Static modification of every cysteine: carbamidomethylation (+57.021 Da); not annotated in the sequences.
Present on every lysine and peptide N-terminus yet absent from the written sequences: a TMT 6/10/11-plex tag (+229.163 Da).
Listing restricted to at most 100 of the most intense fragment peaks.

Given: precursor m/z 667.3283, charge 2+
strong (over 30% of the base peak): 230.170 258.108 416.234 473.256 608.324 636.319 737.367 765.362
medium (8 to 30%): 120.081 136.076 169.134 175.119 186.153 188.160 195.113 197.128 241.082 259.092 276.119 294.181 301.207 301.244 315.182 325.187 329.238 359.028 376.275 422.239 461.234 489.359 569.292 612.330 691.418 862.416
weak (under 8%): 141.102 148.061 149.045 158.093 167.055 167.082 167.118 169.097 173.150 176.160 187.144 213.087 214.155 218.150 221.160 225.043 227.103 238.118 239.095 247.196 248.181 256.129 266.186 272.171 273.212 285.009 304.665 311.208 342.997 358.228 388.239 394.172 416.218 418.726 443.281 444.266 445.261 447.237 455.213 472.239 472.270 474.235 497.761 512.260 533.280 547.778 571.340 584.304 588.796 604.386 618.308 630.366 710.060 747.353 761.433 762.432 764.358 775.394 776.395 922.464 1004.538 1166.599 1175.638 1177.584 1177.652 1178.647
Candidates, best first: {"ADGYEPPVQE": "very strong"}
Theoretical neutral mass: 1332.6401 Da | Error: +1.5 ppm | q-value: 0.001 | Precursor neutral mass: 1332.642 Da | Residues whose order the peaks leave open: P7-V8
Labelled peaks: 136.08 is imm(Y), 148.06 is y1, 230.17 is intact tag, 258.11 is y2-H2O, 259.09 is y2-NH3, 273.21 is a1, 276.12 is y2, 294.18 is int. PPV, 301.21 is b1, 325.19 is int. PVQ, 388.24 is a2, 416.23 is b2, 422.24 is int. PPVQ, 445.26 is a3, 455.21 is y4-NH3, 472.24 is y4, 473.26 is b3, 569.29 is y5, 608.32 is a4, 618.31 is b4-H2O, 636.32 is b4, 737.37 is a5, 747.35 is b5-H2O, 765.36 is b5, 862.42 is b6

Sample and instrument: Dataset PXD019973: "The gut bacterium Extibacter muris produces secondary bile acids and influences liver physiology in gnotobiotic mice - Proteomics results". Sample from Mus musculus. The proteins had been digested by trypsin. For these measurements the instrument was Q Exactive HF.